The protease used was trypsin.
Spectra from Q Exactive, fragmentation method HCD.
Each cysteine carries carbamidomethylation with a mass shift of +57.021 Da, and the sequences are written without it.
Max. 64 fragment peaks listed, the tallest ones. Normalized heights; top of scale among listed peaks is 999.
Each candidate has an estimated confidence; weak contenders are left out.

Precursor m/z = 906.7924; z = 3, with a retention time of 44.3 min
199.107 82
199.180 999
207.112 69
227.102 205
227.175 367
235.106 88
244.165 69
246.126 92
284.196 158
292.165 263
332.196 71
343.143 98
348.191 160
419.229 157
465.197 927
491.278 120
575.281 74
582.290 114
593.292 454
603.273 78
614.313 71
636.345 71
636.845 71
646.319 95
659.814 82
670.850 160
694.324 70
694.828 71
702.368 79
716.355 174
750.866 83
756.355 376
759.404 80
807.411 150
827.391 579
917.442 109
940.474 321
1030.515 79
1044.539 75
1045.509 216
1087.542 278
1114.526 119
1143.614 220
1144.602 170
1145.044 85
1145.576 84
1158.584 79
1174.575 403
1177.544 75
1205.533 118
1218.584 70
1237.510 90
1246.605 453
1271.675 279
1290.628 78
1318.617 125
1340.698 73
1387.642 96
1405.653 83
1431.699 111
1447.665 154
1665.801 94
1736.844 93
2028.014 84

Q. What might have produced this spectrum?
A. IIGFDNVRQ(deam)VQCISFIAYKPEGY (85%) or IIGFDN(deam)VRQVQCISFIAYKPEGY (15%)

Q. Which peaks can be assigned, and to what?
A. 199.18 [a2], 465.20 [y4], 827.39 [y7], 593.29 [y5], 1246.61 [y21++], 1174.58 [y10], 756.36 [y6], 227.18 [b2], 940.47 [y8], 1271.68 [b11], 1087.54 [y9], 292.17 [internal YK], 1143.61 [b10], 227.10 [internal PE], 716.36 [b12++], 348.19 [internal ISF], 284.20 [b3], 419.23 [internal SFIA], 807.41 [b14-H2O++], 1431.70 [b12], 235.11 [internal SF], 199.11 [internal PE-CO], 759.40 [b7], 1044.54 [b9], 575.28 [y5-H2O], 636.85 [b11++ isotope], 636.35 [b11++], 332.20 [internal FIA], 207.11 [internal SF-CO]

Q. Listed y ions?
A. y4, y5, y6, y7, y8, y9, y10 and y21.